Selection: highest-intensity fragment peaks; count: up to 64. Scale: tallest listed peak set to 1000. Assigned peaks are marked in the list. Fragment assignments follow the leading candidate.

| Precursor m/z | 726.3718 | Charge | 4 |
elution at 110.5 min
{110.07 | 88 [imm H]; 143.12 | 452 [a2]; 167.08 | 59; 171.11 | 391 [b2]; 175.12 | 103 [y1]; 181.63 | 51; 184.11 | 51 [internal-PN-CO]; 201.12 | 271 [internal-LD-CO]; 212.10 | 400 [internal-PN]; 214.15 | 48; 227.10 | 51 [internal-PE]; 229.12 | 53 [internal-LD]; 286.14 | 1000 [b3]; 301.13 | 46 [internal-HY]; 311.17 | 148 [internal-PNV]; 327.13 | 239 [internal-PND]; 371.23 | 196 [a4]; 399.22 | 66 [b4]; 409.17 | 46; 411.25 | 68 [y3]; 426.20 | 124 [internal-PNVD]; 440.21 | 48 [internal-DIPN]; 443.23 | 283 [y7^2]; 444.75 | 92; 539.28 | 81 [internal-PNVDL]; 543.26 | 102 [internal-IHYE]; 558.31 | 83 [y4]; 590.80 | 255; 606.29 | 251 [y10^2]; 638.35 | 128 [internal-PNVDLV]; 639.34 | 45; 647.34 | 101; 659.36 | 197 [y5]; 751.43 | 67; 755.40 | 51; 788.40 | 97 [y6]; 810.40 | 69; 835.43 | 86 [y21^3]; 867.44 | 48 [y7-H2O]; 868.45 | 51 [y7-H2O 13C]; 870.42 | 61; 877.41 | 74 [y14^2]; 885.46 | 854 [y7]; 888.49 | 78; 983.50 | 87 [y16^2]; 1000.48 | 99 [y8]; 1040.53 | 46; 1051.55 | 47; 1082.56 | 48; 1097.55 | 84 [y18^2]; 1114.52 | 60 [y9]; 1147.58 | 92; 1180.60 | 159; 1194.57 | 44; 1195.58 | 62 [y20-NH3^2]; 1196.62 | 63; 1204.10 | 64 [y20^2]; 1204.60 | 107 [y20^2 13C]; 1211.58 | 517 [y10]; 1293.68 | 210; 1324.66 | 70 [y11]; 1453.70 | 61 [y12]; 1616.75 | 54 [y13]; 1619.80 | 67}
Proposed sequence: GLDIPNVDLVIHYELPNDPETFVHR, 99%
Mods: none | Monoisotopic mass: 2901.4661 Da | Mass error: -2.8 ppm | Cleavages seen: 19 of 24 | Neutral mass: 2901.458 Da | Order not shown by the fragments: G1-L2, N6-V7, D8-L9, V10-I11, V23-H24

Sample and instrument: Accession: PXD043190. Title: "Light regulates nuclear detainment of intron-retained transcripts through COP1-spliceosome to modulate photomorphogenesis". The sample analysed here came from Arabidopsis thaliana. The sample: genotype: DCS3 overexpression (HA tag); treatment: immunoprecipitation bait DCS3 (HA tag). Proteins were subjected to digestion with trypsin. The peptide ions were fragmented by HCD; the mass spectrometer was Orbitrap Fusion.